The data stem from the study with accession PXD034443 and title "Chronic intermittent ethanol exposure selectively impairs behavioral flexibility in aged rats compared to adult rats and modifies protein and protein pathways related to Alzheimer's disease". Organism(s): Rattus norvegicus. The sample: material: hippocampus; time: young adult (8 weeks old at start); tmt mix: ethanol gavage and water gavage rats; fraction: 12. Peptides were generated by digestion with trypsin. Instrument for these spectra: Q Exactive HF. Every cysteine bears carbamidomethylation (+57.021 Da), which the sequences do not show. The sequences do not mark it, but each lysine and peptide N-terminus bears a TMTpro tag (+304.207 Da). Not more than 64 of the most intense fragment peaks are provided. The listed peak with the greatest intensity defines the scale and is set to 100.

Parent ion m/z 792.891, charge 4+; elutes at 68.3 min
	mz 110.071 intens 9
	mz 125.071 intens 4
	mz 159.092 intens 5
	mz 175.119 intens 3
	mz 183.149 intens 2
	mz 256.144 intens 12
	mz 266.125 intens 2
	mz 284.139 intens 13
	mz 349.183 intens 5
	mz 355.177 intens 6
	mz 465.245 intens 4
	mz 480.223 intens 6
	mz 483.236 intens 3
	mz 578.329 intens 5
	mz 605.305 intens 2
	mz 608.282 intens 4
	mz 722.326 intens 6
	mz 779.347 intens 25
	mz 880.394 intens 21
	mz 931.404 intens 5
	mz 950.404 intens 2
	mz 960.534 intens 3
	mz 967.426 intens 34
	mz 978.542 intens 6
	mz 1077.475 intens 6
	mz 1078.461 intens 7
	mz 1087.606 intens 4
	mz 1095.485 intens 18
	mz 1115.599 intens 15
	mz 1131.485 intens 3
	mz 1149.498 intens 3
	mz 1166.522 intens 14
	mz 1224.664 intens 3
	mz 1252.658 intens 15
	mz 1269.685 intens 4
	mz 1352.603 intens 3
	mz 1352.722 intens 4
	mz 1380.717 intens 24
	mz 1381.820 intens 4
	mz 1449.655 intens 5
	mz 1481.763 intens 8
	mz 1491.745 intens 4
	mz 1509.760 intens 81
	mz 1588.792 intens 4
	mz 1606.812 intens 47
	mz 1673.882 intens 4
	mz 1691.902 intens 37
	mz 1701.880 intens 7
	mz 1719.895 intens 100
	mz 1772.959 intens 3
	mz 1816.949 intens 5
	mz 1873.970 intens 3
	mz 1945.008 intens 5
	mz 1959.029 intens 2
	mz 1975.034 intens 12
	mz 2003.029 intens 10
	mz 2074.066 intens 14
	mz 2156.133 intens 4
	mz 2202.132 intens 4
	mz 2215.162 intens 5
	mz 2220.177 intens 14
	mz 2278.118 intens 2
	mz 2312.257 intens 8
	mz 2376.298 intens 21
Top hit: CILTWHHQEPLPWAQSTGNQMSSR [99%]
Modifications: only the fixed ones
Monoisotopic mass: 3167.5354 Da
Intensity explained: 87%
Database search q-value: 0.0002
Protein's organism: Rattus norvegicus
Ions assigned:
110.071 immonium H
159.092 immonium W
175.119 y1
256.144 internal-PW-CO
266.125 internal-HQ
284.139 internal-PW
349.183 y3
355.177 internal-PWA
465.245 b1
480.223 y4
483.236 internal-PWAQ
578.329 b2
608.282 y5
722.326 y6
779.347 y7
880.394 y8
950.404 y9-NH3
960.534 b5-H2O
967.426 y9
978.542 b5
1077.475 y10-H2O
1078.461 y10-NH3
1087.606 a6
1095.485 y10
1115.599 b6
1149.498 y11-NH3
1166.522 y11
1224.664 a7
1252.658 b7
1352.603 y12
1352.722 a8
1380.717 b8
1449.655 y13
1481.763 a9
1491.745 b9-H2O
1509.760 b9
1588.792 b10-H2O
1606.812 b10
1691.902 a11
1701.880 b11-H2O
1719.895 b11
1816.949 b12
1975.034 a13
2003.029 b13
2074.066 b14
2202.132 b15